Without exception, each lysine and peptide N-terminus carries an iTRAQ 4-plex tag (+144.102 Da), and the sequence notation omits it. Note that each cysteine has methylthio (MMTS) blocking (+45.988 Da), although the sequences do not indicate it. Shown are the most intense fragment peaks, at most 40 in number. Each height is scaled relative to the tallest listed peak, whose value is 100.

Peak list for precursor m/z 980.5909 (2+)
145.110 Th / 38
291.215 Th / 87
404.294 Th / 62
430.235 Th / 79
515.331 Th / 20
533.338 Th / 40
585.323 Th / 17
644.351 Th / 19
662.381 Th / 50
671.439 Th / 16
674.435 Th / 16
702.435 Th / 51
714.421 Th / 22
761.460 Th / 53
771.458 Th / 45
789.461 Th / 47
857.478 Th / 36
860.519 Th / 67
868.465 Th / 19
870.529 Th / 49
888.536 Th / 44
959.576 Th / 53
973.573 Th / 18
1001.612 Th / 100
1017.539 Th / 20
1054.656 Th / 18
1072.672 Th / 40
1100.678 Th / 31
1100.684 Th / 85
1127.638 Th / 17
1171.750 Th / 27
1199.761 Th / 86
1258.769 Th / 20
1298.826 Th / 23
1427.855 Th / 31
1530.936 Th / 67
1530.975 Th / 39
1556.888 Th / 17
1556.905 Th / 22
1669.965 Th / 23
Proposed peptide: GIDKSVIVVVEELK
Match probability: 99%
Lower-ranked matches: -
Molecular formula: C81[13C]9H158N19[15N]3O25; Theoretical neutral mass: 1959.1981 Da; Explained intensity: 80%; Protein: Chaperonin GroEL (groEL, B5EN19); Protein positions: 119-132; Organism: Acidithiobacillus ferrooxidans
Annotated peaks:
145.110,tag ion
291.215,y1
404.294,y2
430.235,b3
515.331,y3-H2O
533.338,y3
662.381,y4
702.435,b4
761.460,y5
771.458,b5-H2O
789.461,b5
860.519,y6
870.529,b6-H2O
888.536,b6
959.576,y7
1001.612,b7
1054.656,y8-H2O
1072.672,y8
1100.684,b8
1171.750,y9
1199.761,b9
1258.769,y10
1298.826,b10
1427.855,b11
1530.975,y11
1556.905,b12
1669.965,b13

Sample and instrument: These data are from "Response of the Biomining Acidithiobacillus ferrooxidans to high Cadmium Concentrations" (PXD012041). The biological source of the sample is Acidithiobacillus ferrooxidans ATCC 53993. The study asks how the biomining acidophile Acidithiobacillus ferrooxidans ATCC 53993 copes with high cadmium concentrations. Cells grown without cadmium, cells adapted to 100 mM CdSO4 and cells given a 60 min shock in 75 mM CdSO4 were compared by iTRAQ 4-plex quantitative proteomics. The three labelled samples were pooled into one mix, which was injected three times as technical replicates. Conditions of this sample: strain: ATCC 53993; material: cells; itraq mix: control (114), adapted to 100 mM CdSO4 (115), 60 min shock in 75 mM CdSO4 (116). Cleavage enzyme: trypsin. Acquisition instrument: TripleTOF 5600.